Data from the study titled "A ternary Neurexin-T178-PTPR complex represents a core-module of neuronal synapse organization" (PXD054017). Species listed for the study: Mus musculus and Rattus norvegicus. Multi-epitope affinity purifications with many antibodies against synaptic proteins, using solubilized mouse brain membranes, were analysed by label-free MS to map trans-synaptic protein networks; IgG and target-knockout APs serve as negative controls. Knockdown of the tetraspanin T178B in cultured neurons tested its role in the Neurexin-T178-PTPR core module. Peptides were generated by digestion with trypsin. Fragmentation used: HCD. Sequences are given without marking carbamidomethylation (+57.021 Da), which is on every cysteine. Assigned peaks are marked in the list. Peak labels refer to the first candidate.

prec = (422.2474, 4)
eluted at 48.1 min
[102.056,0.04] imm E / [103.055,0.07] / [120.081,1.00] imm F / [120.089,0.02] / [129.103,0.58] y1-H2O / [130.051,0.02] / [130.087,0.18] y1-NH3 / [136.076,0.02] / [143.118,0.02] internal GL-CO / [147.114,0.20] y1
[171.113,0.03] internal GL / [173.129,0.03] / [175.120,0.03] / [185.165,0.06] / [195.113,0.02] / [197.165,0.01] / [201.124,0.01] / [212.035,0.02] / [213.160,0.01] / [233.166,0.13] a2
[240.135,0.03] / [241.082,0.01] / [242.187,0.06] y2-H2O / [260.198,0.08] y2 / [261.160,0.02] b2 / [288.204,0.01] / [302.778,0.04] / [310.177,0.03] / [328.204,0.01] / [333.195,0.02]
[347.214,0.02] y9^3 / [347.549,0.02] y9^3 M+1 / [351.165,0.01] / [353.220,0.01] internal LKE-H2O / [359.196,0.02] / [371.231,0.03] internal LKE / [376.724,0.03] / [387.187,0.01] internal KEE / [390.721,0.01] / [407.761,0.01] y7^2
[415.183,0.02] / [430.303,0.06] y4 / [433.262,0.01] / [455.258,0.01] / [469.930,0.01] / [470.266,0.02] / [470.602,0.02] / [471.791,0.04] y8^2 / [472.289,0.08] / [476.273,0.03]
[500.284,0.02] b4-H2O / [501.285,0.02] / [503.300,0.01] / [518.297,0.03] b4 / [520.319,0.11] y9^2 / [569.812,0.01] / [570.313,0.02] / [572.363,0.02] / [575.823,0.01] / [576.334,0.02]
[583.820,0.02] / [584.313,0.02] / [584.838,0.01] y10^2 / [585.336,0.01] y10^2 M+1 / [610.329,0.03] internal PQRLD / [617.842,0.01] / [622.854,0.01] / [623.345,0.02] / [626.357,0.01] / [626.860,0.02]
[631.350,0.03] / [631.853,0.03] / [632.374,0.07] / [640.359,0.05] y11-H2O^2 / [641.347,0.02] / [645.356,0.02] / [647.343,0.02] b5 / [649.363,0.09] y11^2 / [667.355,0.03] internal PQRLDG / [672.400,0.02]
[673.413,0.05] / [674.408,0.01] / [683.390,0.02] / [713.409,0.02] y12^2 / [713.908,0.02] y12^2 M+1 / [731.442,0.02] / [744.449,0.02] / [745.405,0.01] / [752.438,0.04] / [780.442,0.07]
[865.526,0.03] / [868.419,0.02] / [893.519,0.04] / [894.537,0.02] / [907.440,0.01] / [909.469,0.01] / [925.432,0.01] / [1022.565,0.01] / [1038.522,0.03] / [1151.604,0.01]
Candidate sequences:
1) FLKEEPQRLDGLLK, 99%
Elemental formula: C77H128N20O22; Monoisotopic mass: 1684.9512 Da; Mass error: +5.5 ppm; Intensity explained: 65%; Bond coverage: 9 of 13; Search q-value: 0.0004; Order taken from the database: F1-L2, R8-D10, G11-L12